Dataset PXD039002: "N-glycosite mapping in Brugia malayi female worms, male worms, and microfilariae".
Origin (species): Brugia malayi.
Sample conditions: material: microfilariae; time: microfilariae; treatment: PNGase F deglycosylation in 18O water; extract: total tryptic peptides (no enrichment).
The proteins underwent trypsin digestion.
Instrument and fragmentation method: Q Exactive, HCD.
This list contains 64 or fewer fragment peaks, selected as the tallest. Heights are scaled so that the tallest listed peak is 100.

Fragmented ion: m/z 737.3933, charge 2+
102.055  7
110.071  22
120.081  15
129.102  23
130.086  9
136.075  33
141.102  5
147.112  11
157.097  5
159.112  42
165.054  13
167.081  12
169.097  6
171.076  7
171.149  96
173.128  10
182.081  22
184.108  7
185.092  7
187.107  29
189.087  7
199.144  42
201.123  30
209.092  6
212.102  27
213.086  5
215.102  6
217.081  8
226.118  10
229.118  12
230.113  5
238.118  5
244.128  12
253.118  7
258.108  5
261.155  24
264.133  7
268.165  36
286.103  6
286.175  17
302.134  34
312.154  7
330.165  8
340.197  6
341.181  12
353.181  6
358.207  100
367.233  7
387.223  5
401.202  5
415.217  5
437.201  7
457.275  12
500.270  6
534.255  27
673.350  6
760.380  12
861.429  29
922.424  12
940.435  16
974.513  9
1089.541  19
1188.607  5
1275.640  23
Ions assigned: 102.055 -> imm. E | 129.102 -> y1-H2O | 130.086 -> y1-NH3 | 147.112 -> y1 | 159.112 -> int. VS-CO | 169.097 -> int. VS-H2O | 171.076 -> int. TS-H2O | 171.149 -> a2 | 184.108 -> int. PN-CO | 187.107 -> int. VS | 189.087 -> int. TS | 199.144 -> b2 | 201.123 -> int. DI-CO | 212.102 -> int. PN | 215.102 -> int. VD | 217.081 -> int. SE | 229.118 -> int. DI | 244.128 -> y2-NH3 | 261.155 -> y2 | 268.165 -> b3-H2O | 286.175 -> b3 | 302.134 -> int. SVD | 312.154 -> int. DIT-H2O | 330.165 -> int. DIT | 340.197 -> y3-H2O | 341.181 -> y3-NH3 | 358.207 -> y3 | 367.233 -> b4-H2O | 401.202 -> int. VSVD | 415.217 -> int. SVDI | 457.275 -> y4 | 500.270 -> b5 | 673.350 -> y6 | 760.380 -> y7 | 861.429 -> y8 | 974.513 -> y9 | 1089.541 -> y10 | 1188.607 -> y11 | 1275.640 -> y12
Best candidate: VVSVDITSSEVPNK, probability 0.99
Modified residues: none
Explained intensity: 74%
Bonds covered: 11 of 13
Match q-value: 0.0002
Neutral mass: 1472.772 Da